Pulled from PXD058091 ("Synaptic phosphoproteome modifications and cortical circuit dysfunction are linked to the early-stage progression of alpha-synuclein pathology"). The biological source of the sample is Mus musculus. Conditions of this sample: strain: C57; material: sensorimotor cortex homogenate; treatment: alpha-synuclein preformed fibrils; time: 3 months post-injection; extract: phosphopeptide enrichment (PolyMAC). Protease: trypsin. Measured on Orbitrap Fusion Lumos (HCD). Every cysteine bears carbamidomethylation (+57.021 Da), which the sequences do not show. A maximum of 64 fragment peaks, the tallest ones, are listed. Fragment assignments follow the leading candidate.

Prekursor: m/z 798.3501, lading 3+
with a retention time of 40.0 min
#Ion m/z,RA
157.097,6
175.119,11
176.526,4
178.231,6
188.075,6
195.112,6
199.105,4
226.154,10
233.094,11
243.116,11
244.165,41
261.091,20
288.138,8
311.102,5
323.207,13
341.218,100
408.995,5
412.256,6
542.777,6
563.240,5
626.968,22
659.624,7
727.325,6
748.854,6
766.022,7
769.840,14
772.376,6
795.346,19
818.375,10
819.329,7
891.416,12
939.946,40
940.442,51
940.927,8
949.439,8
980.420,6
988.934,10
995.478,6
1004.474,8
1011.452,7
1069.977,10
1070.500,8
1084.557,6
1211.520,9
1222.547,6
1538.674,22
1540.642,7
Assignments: 244.165 y2, 341.218 y3, 412.256 y4, 542.777 y10^2+, 988.934 y17^2+, 157.097 b2, 288.138 b3, 1011.452 b9, 226.154 y2-H2O, 323.207 y3-H2O, 891.416 y16-H3PO4^2+, 939.946 y17-H3PO4^2+, 980.420 y17-NH3^2+, 1004.474 y18-H3PO4^2+, 1069.977 y19-H3PO4^2+, 563.240 b10-NH3^2+, 1211.520 b11-H3PO4, 195.112 internal-PP, 233.094 internal-ME-CO, 261.091 internal-ME, 940.442 y17-H3PO4^2+ iso1
ID: GVMEPPERDMS[Phospho]PSKDNMAPPK
Est. probability: 98%
Alternatives: n/a
Modifications: phosphorylation on S11
Monoisotopic mass: 2392.0263 Da
Precursor mass error: +0.9 ppm
Explained intensity: 63%
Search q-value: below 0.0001
From protein: Capping protein inhibiting regulator of actin like (Cracdl, E9Q3M9)
Position in protein: 455-475
Order not shown by the fragments: G1-V2, P5-D9, M10-S11, P12-M17, P20-K21